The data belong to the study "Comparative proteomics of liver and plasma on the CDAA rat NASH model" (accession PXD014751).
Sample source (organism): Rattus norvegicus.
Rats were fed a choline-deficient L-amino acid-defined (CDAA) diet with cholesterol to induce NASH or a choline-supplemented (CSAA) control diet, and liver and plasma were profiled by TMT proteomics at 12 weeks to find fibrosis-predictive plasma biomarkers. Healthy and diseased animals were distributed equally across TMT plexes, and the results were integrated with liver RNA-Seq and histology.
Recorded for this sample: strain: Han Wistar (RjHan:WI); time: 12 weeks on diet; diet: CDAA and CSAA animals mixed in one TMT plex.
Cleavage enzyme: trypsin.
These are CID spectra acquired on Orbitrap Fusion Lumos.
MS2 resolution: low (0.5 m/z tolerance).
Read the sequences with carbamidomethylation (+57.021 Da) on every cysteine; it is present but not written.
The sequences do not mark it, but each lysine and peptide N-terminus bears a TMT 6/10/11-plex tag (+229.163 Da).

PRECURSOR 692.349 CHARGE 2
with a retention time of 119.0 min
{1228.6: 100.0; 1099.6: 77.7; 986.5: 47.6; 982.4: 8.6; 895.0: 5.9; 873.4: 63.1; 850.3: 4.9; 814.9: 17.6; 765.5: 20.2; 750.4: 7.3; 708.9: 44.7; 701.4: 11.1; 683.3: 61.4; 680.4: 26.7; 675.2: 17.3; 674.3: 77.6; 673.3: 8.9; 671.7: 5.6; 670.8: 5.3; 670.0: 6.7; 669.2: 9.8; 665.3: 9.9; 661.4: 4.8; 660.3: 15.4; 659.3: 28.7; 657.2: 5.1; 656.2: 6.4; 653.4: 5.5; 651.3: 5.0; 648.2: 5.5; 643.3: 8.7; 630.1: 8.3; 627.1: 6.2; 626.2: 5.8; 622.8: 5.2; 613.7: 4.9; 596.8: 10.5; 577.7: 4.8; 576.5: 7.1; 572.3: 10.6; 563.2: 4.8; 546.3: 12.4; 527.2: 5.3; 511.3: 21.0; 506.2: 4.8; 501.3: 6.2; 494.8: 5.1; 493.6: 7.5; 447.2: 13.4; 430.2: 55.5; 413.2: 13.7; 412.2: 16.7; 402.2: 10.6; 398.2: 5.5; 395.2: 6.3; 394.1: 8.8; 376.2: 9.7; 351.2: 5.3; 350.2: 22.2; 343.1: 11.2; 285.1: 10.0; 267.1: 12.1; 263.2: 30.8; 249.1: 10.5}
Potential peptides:
* GDVAEGDLIEH | 99%
Share of listed intensity explained: 37% | Backbone bonds with an ion: 9 of 10 | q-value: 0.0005 | From protein: Heterogeneous nuclear ribonucleoprotein A0 (Hnrnpa0, A0ABK0LU98) | Protein positions: 107-117 | Taxon: Rattus norvegicus
Fragment ions: 267.1 = y_2-H2O; 285.1 = y_2; 398.2 = y_3; 402.2 = b_2; 501.3 = b_3; 511.3 = y_4; 572.3 = b_4; 626.2 = y_5; 665.3 = y_6-H2O; 701.4 = b_5; 873.4 = b_7; 982.4 = y_9; 986.5 = b_8; 1099.6 = b_9; 1228.6 = b_10